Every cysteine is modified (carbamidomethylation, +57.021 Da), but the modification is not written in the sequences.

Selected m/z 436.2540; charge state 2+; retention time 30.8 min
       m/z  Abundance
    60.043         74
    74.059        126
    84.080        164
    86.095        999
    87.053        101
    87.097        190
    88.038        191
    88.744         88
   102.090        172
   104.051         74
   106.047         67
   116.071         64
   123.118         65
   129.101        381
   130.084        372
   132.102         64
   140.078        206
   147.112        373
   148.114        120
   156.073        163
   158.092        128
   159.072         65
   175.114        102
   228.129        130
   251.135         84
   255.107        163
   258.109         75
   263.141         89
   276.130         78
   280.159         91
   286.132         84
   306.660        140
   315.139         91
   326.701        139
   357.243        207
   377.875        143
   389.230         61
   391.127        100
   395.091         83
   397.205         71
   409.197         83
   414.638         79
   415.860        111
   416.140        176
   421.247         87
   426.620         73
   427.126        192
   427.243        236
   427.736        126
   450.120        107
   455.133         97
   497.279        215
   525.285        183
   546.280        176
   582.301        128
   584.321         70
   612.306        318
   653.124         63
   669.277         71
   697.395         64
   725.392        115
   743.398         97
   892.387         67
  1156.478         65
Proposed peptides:
1) [Carbamyl]-DRPISLK, 55%
Peak labels: 60.043 (immonium S) | 84.080 (immonium K-NH3) | 86.095 (immonium L/I) | 87.097 (immonium L/I isotope) | 88.038 (immonium D) | 129.101 (y1-H2O) | 130.084 (y1-NH3) | 147.112 (y1) | 263.141 (b4 2+) | 306.660 (b5 2+) | 315.139 (b2) | 357.243 (y6 2+) | 427.243 (prec-H2O 2+) | 427.736 (prec-NH3 2+) | 497.279 (a4) | 525.285 (b4) | 612.306 (b5) | 697.395 (a6) | 725.392 (b6)

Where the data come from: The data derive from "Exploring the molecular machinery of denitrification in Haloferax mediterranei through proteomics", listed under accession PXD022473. Sample origin: Haloferax mediterranei ATCC 33500. Sample details: strain: R-4 (ATCC 33500); material: membrane fraction (detergent micelles); genotype: wild type; treatment: anaerobic with 50 mM nitrate (denitrifying); time: 6 days anaerobic incubation; medium: 20% salt water with 0.5% yeast extract; extract: Triton X-100 solubilised membrane proteins; method: reversed-phase peptide LC, positive ESI QTOF, Auto MS/MS. The proteins were cleaved with trypsin. The experiment used CID for fragmentation.